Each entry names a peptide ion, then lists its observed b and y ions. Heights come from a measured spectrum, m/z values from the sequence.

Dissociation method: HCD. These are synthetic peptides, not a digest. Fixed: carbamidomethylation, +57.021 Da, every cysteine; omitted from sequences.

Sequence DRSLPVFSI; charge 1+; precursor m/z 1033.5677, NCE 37
132.102 3 y1
219.134 21 y2
272.135 51 b2
359.167 56 b3
366.202 26 y3
472.251 36 b4
562.324 53 y5
569.304 6 b5
668.373 13 b6
815.441 16 b7
902.473 25 b8
918.541 100 y8

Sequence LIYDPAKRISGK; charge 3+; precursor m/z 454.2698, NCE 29
204.134 1 y2
227.175 9 b2
291.166 1 y3
428.772 100 y8++
486.285 14 y9++
567.817 85 y10++
624.359 21 y11++
688.446 2 y6
759.484 2 y7
856.536 9 y8
971.563 1 y9

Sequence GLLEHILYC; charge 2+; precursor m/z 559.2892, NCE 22
171.113 8 b2
179.048 100 y1
284.197 4 b3
342.112 90 y2
455.196 6 y3
474.236 7 y7++
550.298 5 b5
663.382 17 b6
705.339 3 y5
776.466 85 b7
834.381 10 y6
939.530 91 b8
947.466 26 y7

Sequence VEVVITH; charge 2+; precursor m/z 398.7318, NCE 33
156.077 95 y1
229.118 72 b2
235.142 2 y4++
257.124 100 y2
328.187 17 b3
370.208 35 y3
469.277 22 y4
568.345 22 y5
697.388 8 y6

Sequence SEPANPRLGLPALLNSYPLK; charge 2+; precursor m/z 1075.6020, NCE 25
147.113 6 y1
217.082 5 b2
357.250 76 y3
520.313 11 y4
607.345 5 y5
658.870 6 b13++
721.388 9 y6
772.433 5 b15++
815.949 11 b16++
826.498 10 y15++
883.520 4 y16++
897.481 5 b17++
946.007 6 b18++
947.556 5 y8
967.565 100 y18++
1002.549 5 b19++
1035.558 18 b10
1115.646 15 y10
1203.648 4 b12
1228.730 7 y11
1316.732 9 b13
1429.816 13 b14
1543.859 7 b15
1630.891 8 b16
1793.954 63 b17

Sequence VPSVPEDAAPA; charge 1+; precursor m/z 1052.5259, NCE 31
187.108 44 y2
197.128 21 b2
258.145 10 y3
284.160 85 b3
383.229 57 b4
609.324 9 b6
670.304 100 y7
724.351 24 b7
769.373 7 y8
795.388 25 b8
866.425 47 b9
953.457 9 y10

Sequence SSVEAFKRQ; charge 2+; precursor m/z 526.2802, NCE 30
147.076 40 y1
175.071 26 b2
274.140 12 b3
303.178 21 y2
325.193 9 y5++
375.195 5 b7++
389.714 29 y6++
403.182 17 b4
431.272 20 y3
439.248 73 y7++
453.246 17 b8++
474.219 6 b5
482.764 34 y8++
578.341 48 y4
649.378 79 y5
778.421 100 y6
877.489 26 y7
905.484 6 b8

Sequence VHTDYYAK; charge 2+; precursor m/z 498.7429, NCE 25
147.113 21 y1
218.150 14 y2
237.135 73 b2
338.182 8 b3
449.209 100 y7++
453.209 4 b4
544.277 10 y4
616.273 6 b5
659.304 12 y5
760.351 100 y6
779.336 10 b6
850.373 9 b7
897.410 5 y7

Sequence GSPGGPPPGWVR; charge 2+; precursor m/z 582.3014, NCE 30
175.119 2 y1
274.187 2 y2
299.135 2 b4
356.156 4 b5
356.200 5 y6++
404.727 29 y7++
433.238 4 y8++
510.275 100 y10++
553.791 2 y11++
614.341 10 y5
711.394 21 y6
808.446 24 y7
865.468 15 y8
922.489 24 y9
1019.542 3 y10

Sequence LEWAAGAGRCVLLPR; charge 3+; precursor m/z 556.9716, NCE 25
243.134 25 b2
429.213 6 b3
485.784 3 y8++
498.340 2 y4
500.250 4 b4
521.303 2 y9++
549.814 25 y10++
571.287 2 b5
585.332 39 y11++
620.851 40 y12++
713.890 100 y13++
778.412 13 y14++

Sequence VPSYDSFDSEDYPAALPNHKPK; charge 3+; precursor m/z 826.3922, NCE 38
147.113 12 y1
197.128 25 b2
244.166 75 y2
284.160 17 b3
360.711 18 y6++
372.261 28 y3
417.253 2 y7++
447.224 6 b4
488.290 3 y9++
509.319 21 y4
536.817 18 y10++
562.251 24 b5
618.348 2 y11++
623.362 8 y5
649.283 17 b6
720.415 100 y6
796.351 5 b7
833.499 16 y7
904.536 21 y8
911.378 29 b8
975.573 18 y9
998.410 5 b9
1072.626 43 y10
1127.453 3 b10
1235.690 3 y11
1242.480 31 b11
1405.543 6 b12

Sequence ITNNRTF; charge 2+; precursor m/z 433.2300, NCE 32
166.086 20 y1
215.139 15 b2
423.235 4 y3
537.278 16 y4
651.321 63 y5
752.369 100 y6

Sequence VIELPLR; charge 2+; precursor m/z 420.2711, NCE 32
175.119 16 y1
213.160 15 b2
288.203 2 y2
342.202 3 b3
385.256 19 y3
498.340 30 y4
627.382 100 y5
740.466 16 y6